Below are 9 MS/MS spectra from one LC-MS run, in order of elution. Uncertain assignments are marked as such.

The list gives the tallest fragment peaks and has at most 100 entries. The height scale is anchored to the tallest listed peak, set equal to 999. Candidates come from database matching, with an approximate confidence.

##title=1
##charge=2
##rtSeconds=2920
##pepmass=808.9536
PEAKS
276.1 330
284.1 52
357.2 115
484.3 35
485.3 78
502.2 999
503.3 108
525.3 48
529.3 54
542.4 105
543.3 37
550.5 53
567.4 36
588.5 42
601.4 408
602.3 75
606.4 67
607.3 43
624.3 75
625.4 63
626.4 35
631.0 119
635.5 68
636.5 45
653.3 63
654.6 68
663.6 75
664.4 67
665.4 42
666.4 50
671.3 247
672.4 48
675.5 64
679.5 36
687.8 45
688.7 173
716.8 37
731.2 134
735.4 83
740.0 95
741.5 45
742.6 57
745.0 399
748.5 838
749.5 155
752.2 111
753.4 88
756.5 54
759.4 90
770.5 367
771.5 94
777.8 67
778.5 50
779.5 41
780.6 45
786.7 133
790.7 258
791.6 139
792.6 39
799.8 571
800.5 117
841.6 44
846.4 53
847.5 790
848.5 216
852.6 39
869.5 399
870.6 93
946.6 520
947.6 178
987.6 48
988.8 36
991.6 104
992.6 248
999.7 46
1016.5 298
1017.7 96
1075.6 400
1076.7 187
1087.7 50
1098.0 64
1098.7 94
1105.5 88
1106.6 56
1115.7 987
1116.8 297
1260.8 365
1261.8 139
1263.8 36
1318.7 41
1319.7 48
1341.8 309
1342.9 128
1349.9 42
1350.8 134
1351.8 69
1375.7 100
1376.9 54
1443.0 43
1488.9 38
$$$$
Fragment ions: y2 (276.1) | b3 (357.2) | y4-H2O (484.3) | y4-NH3 (485.3) | y4 (502.2) | y4 M+1 (503.3) | b4-NH3 (525.3) | b4 (542.4) | b4 M+1 (543.3) | y5 (601.4) | y5 M+1 (602.3) | y10^2 (631.0) | b5 (671.3) | b5 M+1 (672.4) | y11^2 (688.7) | y12^2 (745.0) | y6 (748.5) | y6 M+1 (749.5) | b6-NH3 (753.4) | b6 (770.5) | b6 M+1 (771.5) | prec-H2O^2 (799.8) | y7 (847.5) | y7 M+1 (848.5) | b7 (869.5) | b7 M+1 (870.6) | y8 (946.6) | y8 M+1 (947.6) | b8 (1016.5) | b8 M+1 (1017.7) | y9 (1075.6) | y9 M+1 (1076.7) | a9 (1087.7) | b9-NH3 (1098.7) | b9 (1115.7) | b9 M+1 (1116.8) | y10 (1260.8) | y10 M+1 (1261.8) | b11 (1341.8) | b11 M+1 (1342.9) | y11 (1375.7) | y11 M+1 (1376.9) | b12 (1443.0) | y12 (1488.9)
Putative peptide: KLDK[+57.0215]EVVFVPETR (confidence 75%)
Precursor neutral mass: 1615.893 Da

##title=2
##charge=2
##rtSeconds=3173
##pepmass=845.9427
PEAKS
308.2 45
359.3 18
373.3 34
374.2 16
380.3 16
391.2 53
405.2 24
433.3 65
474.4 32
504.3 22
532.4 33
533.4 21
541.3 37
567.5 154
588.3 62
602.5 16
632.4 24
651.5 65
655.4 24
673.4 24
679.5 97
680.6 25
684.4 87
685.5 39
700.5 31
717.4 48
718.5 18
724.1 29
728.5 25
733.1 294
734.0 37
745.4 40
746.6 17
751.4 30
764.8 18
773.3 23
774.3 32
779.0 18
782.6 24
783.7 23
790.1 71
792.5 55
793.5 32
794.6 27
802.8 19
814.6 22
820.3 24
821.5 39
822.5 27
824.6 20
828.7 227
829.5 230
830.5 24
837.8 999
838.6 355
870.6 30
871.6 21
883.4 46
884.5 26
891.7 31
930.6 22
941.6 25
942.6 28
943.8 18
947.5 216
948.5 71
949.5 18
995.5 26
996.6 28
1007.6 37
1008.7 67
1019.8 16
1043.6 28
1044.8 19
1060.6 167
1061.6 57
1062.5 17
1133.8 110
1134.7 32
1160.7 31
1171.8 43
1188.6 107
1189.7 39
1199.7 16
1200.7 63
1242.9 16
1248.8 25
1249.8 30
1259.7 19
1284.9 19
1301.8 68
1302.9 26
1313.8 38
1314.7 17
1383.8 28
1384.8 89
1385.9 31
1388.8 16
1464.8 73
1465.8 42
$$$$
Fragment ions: b2 (308.2) | y3 (373.3) | y6 (684.4) | y6 M+1 (685.5) | b7 (821.5) | prec-NH3^2 (837.8) | y8 (870.6) | y8 M+1 (871.6) | y9 (941.6) | b9 (1007.6) | y13 (1383.8)
Putative peptide: [+57.0215]-IHAIEEAGEPLTPTR (confidence 20%); alternatively IH[+57.0215]AIEEAGEPLTPTR (confidence 5%)
The doubt is over which residue is modified.
Precursor neutral mass: 1689.871 Da

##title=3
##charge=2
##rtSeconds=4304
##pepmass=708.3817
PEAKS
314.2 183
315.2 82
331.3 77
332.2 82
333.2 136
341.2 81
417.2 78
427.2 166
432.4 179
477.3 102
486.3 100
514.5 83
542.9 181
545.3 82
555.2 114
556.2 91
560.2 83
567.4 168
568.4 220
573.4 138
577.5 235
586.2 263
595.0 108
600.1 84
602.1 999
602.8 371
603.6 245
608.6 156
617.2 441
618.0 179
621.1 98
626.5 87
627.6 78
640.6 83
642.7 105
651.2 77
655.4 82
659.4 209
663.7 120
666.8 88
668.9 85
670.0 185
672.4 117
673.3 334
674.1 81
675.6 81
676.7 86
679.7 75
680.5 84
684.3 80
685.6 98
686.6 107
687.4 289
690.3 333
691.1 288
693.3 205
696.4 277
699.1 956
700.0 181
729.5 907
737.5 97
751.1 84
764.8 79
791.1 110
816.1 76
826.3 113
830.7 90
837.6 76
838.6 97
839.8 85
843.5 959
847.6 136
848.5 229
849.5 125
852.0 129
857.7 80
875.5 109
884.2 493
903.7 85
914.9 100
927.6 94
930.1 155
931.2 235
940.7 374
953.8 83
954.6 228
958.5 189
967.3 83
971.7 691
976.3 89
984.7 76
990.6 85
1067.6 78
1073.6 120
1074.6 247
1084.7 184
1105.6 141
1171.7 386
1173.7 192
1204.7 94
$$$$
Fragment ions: b3-H2O (314.2) | b3 (332.2) | y2 (333.2) | a4 (417.2) | b4-H2O (427.2) | y3 (432.4) | y4 (545.3) | b5 (573.4) | b6 (687.4) | prec-H2O^2 (699.1) | y6 (729.5) | y7 (843.5) | y8-NH3 (954.6) | y8 (971.7) | b9 (984.7) | y9-NH3 (1067.6) | y9 (1084.7) | y10 (1171.7)
Putative peptide: MLSIQNPSLVE[+57.0215]K (confidence 60%); alternatively MLSIQNPSLVEK[+57.0215] (confidence 15%)
The doubt is over which residue is modified.
Precursor neutral mass: 1414.749 Da

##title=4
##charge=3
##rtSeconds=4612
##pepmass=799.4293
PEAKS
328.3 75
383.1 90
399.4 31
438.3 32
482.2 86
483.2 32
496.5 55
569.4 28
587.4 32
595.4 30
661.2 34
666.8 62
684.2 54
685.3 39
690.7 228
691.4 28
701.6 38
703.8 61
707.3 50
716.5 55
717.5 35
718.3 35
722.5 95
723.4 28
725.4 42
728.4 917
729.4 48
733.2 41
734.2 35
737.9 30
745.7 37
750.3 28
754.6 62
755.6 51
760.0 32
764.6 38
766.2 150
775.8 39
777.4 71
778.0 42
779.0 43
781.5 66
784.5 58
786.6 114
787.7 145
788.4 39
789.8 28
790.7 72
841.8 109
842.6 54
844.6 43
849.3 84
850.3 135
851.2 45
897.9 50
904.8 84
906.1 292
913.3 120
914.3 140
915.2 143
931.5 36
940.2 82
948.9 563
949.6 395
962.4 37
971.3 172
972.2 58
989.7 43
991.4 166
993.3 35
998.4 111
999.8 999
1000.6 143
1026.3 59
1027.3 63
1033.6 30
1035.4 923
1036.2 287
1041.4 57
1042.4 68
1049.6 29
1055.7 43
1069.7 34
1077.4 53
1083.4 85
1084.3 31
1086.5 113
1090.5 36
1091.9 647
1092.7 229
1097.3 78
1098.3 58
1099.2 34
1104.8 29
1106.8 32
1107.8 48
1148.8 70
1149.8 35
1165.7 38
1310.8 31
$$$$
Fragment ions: b3 (328.3) | b4 (399.4) | y4 (587.4) | y17^3 (690.7) | y5 (716.5) | y18^3 (728.4) | y12^2 (786.6) | y6 (844.6) | y13^2 (850.3) | y14^2 (914.3) | y15^2 (971.3) | y7 (991.4) | y16^2 (999.8) | y17^2 (1035.4) | y18^2 (1091.9)
Putative peptide: TLLAGLQQNHTLDFQEQVRK[+57.0215] (confidence 45%); alternatively TLLAGLQQNHTLDFQE[+57.0215]QVRK (confidence 25%)
The doubt is over which residue is modified.
Precursor neutral mass: 2395.266 Da

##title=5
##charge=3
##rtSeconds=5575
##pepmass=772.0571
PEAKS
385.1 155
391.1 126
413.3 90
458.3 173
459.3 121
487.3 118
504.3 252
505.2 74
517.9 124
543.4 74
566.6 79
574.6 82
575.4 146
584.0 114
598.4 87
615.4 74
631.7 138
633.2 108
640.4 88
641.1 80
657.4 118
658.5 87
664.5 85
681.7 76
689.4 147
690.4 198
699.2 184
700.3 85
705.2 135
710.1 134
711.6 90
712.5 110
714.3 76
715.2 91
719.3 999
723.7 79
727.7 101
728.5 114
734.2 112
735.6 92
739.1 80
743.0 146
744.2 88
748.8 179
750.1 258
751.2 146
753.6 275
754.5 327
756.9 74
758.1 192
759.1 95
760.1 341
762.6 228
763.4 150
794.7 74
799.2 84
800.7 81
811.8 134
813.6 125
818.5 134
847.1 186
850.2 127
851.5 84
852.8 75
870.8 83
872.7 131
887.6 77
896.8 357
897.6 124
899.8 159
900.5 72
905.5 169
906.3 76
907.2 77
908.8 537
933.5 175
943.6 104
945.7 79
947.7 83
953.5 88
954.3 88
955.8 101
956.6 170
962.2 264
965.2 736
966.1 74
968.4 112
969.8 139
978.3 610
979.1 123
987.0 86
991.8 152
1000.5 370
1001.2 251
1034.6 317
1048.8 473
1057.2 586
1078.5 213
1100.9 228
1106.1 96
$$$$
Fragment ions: y3 (391.1) | y4 (504.3) | y4 M+1 (505.2) | y10^2 (574.6) | y5 (575.4) | b11^2 (584.0) | y6 (689.4) | y12^2 (690.4) | b14^2 (748.8) | y14^2 (794.7) | y7 (818.5) | y15^2 (851.5) | b17^2 (905.5) | y16^2 (908.8) | y8 (933.5) | b18^2 (962.2) | y17^2 (965.2) | y18^2 (1000.5) | y9 (1034.6) | y19^2 (1057.2) | y20^2 (1100.9)
Putative peptide: LSLALNNAHMTLTDENAITDR isolated at M+1 (confidence 98%)
Modified residues: none
Protein: DNA repair protein RecN (recN, A0A0H3KCW4)
Position in protein: 226-246
Precursor neutral mass: 2313.149 Da (M+1 peak)

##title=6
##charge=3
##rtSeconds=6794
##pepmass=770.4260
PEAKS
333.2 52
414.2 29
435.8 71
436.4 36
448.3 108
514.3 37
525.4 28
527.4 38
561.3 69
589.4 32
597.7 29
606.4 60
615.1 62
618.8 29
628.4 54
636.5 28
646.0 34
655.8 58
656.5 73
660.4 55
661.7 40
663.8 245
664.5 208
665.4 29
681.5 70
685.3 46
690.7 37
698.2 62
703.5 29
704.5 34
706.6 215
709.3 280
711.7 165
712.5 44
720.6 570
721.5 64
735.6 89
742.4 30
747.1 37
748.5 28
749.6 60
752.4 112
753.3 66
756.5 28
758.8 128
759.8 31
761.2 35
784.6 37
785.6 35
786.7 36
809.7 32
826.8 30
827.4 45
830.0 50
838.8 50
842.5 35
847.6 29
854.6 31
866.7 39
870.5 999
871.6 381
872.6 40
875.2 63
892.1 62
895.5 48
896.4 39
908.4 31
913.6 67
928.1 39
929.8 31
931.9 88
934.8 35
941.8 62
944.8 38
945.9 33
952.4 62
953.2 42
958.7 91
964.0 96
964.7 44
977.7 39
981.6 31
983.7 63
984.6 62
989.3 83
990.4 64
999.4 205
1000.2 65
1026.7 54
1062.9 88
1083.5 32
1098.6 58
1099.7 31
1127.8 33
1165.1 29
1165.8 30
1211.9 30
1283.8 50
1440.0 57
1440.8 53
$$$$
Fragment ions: y3 (333.2) | y4 (448.3) | b5 (527.4) | y5 (561.3) | b11^2 (606.4) | b6 (656.5) | y6 (660.4) | b12^2 (663.8) | y19^3 (709.3) | b13-H2O^2 (711.7) | b13^2 (720.6) | b7 (784.6) | y8 (870.5) | y8 M+1 (871.6) | y16^2 (892.1) | b8-H2O (895.5) | b8 (913.6) | b17^2 (931.9) | y9 (983.7) | b18^2 (989.3) | y18^2 (999.4) | b9 (1026.7) | y19^2 (1062.9) | y10 (1098.6) | y10 M+1 (1099.7) | y12 (1283.8)
Putative peptide: ALKDVEKELGQDIPLVIN[+0.9840]GEK (confidence 98%)
Modified residues: deamidation on N18
Protein: 1-pyrroline-5-carboxylate dehydrogenase (rocA, A6QK44)
Position in protein: 25-45
Precursor neutral mass: 2308.256 Da

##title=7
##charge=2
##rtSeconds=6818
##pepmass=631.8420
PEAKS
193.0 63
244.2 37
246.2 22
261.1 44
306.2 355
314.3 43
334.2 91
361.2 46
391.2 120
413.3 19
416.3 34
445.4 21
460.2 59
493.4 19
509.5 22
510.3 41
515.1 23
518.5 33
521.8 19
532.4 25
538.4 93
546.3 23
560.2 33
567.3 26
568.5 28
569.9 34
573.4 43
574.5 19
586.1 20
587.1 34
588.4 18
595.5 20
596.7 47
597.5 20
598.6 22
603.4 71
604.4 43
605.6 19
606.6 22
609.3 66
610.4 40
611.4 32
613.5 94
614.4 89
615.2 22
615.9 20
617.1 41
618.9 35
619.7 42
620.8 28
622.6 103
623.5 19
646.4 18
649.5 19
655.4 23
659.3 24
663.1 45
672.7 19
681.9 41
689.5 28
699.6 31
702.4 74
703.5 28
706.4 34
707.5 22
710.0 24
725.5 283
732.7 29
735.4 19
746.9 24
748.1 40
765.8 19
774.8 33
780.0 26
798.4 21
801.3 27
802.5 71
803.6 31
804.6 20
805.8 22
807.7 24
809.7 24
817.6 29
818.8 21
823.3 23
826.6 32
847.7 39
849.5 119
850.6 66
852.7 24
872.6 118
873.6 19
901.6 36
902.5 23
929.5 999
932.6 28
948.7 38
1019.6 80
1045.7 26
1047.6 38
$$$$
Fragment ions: y2 (244.2) | a2 (306.2) | b2 (334.2) | b3 (391.2) | y4 (416.3) | a4 (510.3) | b4 (538.4) | prec-H2O^2 (622.6) | y7 (725.5) | y8 (872.6) | y8 M+1 (873.6) | y9 (929.5) | b9 (1019.6)
Putative peptide: [+57.0215]-YIGFPLVGDPK (confidence 90%)
Modified residues: carbamidomethylation on the N-terminus
Protein: Pseudouridine synthase (NWMN_1108, A0A0H3K874)
Position in protein: 243-253
Precursor neutral mass: 1261.669 Da

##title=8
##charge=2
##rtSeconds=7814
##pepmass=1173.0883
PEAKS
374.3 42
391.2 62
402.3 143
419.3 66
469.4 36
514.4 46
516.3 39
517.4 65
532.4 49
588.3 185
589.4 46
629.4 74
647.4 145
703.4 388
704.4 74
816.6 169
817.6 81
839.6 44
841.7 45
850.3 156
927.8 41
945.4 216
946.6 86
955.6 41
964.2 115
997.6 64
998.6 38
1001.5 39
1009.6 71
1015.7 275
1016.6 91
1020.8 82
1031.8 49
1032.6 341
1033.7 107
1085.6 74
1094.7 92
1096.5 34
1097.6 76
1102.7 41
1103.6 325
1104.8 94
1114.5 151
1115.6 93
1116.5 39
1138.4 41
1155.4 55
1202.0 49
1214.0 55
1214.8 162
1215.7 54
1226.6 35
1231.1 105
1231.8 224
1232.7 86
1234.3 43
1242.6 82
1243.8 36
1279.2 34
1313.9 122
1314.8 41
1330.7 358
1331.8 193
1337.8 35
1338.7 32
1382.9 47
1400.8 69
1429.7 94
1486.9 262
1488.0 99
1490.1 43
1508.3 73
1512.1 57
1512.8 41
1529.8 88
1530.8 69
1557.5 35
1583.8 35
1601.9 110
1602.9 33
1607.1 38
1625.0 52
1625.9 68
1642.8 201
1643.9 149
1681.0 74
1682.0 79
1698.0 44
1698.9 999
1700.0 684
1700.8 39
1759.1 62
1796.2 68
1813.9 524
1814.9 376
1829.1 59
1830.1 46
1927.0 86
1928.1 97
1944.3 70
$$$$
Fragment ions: a4 (391.2) | y4 (402.3) | b4 (419.3) | b5-H2O (514.4) | y5 (517.4) | b5 (532.4) | y6 (588.3) | y6 M+1 (589.4) | b6-H2O (629.4) | b6 (647.4) | y7 (703.4) | y7 M+1 (704.4) | y8 (816.6) | y8 M+1 (817.6) | y17^2 (850.3) | y9 (945.4) | y9 M+1 (946.6) | y19^2 (964.2) | b10-H2O (997.6) | b10-H2O M+1 (998.6) | b10 (1015.7) | b10 M+1 (1016.6) | y20^2 (1020.8) | y10 (1032.6) | y10 M+1 (1033.7) | y11-H2O (1085.6) | b11-H2O (1096.5) | y11 (1103.6) | y11 M+1 (1104.8) | b11 (1114.5) | b11 M+1 (1115.6) | a12 or y12-NH3 (1214.8) | y12 (1231.8) | y12 M+1 (1232.7) | b12 (1242.6) | b12 M+1 (1243.8) | b13 (1313.9) | b13 M+1 (1314.8) | y13 (1330.7) | y13 M+1 (1331.8) | b14-H2O (1382.9) | b14 (1400.8) | y14 (1429.7) | y15 (1486.9) | y15 M+1 (1488.0) | b15-NH3 (1512.8) | b15 (1529.8) | b15 M+1 (1530.8) | y16-H2O (1583.8) | y16 (1601.9) | y16 M+1 (1602.9) | b16-H2O (1625.0) | b16-NH3 (1625.9) | b16 (1642.8) | b16 M+1 (1643.9) | y17-H2O (1681.0) | y17 (1698.9) | y17 M+1 (1700.0) | y18 (1813.9) | y18 M+1 (1814.9) | b18 (1829.1) | b18 M+1 (1830.1) | y19 or b19-NH3 (1927.0)
Putative peptide: GTFIIDPDGVVQASEIN[+0.9840]ADGIGR (confidence 98%)
Modified residues: deamidation on N17
Protein: Alkyl hydroperoxide reductase C (ahpC, P0A0B5)
Position in protein: 123-145
Precursor neutral mass: 2344.162 Da

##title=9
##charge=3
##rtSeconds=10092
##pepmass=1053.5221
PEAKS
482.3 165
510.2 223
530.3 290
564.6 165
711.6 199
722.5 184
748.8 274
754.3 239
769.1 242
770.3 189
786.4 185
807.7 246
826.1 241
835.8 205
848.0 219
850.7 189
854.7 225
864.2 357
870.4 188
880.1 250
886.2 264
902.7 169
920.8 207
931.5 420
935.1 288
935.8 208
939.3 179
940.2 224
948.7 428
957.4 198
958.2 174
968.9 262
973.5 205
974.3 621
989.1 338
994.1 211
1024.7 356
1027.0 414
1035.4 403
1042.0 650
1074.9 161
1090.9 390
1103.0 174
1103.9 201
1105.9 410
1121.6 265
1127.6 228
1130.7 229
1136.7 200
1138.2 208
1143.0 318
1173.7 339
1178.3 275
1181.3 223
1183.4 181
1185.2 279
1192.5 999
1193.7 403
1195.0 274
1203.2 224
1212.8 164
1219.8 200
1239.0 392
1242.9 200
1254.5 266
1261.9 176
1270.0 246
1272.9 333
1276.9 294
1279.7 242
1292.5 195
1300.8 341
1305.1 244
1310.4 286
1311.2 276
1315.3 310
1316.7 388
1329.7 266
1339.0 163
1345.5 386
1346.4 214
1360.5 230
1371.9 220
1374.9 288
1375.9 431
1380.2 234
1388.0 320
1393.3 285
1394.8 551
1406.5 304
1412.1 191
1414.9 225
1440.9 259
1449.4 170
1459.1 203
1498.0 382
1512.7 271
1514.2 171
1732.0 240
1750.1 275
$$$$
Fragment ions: b15^2 (886.2) | b9-NH3 (1024.7) | b19-H2O^2 (1105.9) | b10-H2O (1136.7) | y10 (1173.7) | y11 (1272.9) | y23^2 (1345.5) | y12 (1388.0) | y24^2 (1394.8) | y25^2 (1459.1)
Putative peptide: QIKVEEGQEIFVEKLDVNEGDTFTFDK isolated at M+1 (confidence 20%); alternatively Q[+0.9840]IKVEEGQEIFVEKLDVNEGDTFTFDK (confidence 15%)
Deamidation and a 13C precursor both add about 1 Da.
Precursor neutral mass: 3157.544 Da (M+1 peak)

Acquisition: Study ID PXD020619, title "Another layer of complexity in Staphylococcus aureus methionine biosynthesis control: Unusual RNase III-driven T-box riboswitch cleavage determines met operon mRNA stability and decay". Taxon: Staphylococcus aureus subsp. aureus str. Newman. Conditions of this sample: strain: Newman; material: cells; medium: chemically defined medium without methionine; treatment: methionine addition after methionine deprivation; dose: 10 mM methionine; time: 240 min after methionine addition; method: Orbitrap Elite, label-free. For digestion, trypsin was used. Fragmented using CID. The fragment scans are low resolution (about ±0.5 m/z).